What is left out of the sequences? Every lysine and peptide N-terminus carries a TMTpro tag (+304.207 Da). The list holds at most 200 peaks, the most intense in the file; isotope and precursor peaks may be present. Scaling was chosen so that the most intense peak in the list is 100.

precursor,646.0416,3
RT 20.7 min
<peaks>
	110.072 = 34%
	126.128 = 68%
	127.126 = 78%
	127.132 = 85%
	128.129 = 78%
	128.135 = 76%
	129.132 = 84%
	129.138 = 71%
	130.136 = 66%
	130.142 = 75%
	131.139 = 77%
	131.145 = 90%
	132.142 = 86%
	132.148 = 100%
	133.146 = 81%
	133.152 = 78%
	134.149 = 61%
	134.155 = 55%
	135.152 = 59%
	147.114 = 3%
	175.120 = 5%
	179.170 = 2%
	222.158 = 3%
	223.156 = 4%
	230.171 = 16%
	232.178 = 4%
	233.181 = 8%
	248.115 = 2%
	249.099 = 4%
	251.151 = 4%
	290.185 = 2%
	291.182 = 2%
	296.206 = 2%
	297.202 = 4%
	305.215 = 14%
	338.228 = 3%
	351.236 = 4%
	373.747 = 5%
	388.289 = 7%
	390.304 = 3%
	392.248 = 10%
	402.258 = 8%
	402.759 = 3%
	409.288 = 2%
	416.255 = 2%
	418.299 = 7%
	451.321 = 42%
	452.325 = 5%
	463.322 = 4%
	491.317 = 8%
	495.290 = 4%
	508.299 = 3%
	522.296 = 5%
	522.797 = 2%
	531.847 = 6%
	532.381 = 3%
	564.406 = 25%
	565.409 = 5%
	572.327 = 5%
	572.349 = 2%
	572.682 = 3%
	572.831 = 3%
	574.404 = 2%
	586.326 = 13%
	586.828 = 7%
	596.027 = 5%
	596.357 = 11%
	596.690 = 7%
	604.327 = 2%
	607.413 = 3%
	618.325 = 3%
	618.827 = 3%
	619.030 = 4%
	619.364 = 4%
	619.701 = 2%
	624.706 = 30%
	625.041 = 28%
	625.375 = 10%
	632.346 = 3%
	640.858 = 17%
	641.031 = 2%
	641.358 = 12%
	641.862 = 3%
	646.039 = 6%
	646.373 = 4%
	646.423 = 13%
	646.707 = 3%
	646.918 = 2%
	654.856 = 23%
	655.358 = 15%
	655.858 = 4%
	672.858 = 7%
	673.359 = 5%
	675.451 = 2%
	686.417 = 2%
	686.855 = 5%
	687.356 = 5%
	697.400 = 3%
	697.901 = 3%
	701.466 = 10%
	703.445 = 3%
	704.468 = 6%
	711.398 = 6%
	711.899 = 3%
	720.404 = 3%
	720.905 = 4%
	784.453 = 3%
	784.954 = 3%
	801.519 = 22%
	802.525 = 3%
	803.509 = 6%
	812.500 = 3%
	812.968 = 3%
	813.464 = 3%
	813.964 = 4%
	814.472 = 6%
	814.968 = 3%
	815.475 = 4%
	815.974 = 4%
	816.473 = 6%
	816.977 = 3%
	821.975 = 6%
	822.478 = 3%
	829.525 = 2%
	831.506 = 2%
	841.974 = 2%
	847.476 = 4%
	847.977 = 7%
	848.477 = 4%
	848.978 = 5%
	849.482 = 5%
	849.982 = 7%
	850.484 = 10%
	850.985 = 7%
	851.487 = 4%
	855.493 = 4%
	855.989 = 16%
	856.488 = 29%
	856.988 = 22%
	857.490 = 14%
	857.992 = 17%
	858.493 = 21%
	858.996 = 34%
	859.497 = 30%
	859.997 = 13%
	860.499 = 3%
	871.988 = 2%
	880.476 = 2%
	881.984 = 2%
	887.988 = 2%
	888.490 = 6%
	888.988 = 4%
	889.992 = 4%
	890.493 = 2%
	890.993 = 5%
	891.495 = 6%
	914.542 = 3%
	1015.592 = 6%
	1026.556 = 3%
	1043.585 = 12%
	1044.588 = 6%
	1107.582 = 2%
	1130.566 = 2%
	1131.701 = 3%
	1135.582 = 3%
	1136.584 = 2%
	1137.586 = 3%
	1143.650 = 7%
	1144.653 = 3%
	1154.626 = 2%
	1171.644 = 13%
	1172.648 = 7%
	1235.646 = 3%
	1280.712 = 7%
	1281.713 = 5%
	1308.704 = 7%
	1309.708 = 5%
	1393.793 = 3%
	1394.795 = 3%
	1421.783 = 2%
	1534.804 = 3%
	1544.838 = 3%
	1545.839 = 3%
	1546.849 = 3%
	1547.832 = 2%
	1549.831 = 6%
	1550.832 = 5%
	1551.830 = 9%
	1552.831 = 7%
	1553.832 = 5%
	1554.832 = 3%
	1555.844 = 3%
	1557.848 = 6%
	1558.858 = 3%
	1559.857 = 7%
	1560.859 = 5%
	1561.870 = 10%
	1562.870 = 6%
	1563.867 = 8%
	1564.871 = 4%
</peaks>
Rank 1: LREQM[Oxidation]EQHLK, near certain, 99%
Error: +8.9 ppm
Share of listed intensity explained: 67%
Bonds covered: 8 of 9
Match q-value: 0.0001
Neutral mass: 1935.103 Da
Fragment assignments: {"110.072": "imm H", "126.128": "tag reporter", "127.126": "tag reporter", "127.132": "tag reporter", "128.129": "tag reporter", "128.135": "tag reporter", "129.132": "tag reporter", "129.138": "tag reporter", "130.136": "tag reporter", "130.142": "tag reporter", "131.139": "tag reporter", "131.145": "tag reporter", "132.142": "tag reporter", "132.148": "tag reporter", "133.146": "tag reporter", "133.152": "tag reporter", "134.149": "tag reporter", "134.155": "tag reporter", "135.152": "tag reporter", "305.215": "intact tag", "351.236": "y3^2", "390.304": "a1", "416.255": "b4^2", "418.299": "b1", "451.321": "y1", "452.325": "y1+i", "564.406": "y2", "565.409": "y2+i", "574.404": "b2", "618.325": "b7^2", "618.827": "b7^2+i", "624.706": "parent-64^3", "625.041": "parent-64^3+i", "625.375": "parent-64^3+2i", "646.039": "parent^3", "646.373": "parent^3+i", "646.707": "parent^3+2i", "672.858": "y8-18^2", "673.359": "y8-18^2+i", "675.451": "a3", "686.417": "b3-17", "686.855": "b8^2", "687.356": "b8^2+i", "701.466": "y3", "703.445": "b3", "803.509": "a4", "812.500": "y4-17", "814.472": "b4-17", "815.475": "b4-17+i", "829.525": "y4", "831.506": "b4", "914.542": "b5-64", "1043.585": "b6-64", "1044.588": "b6-64+i", "1107.582": "b6", "1171.644": "b7-64", "1172.648": "b7-64+i", "1235.646": "b7", "1308.704": "b8-64", "1309.708": "b8-64+i", "1421.783": "b9-64"}

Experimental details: The biological source of the sample is Mus musculus. Sample conditions: run type: fraction series; material: liver; fraction: 48. Cleaved with trypsin. Precursors were fragmented using HCD; instrument: Orbitrap Exploris 480.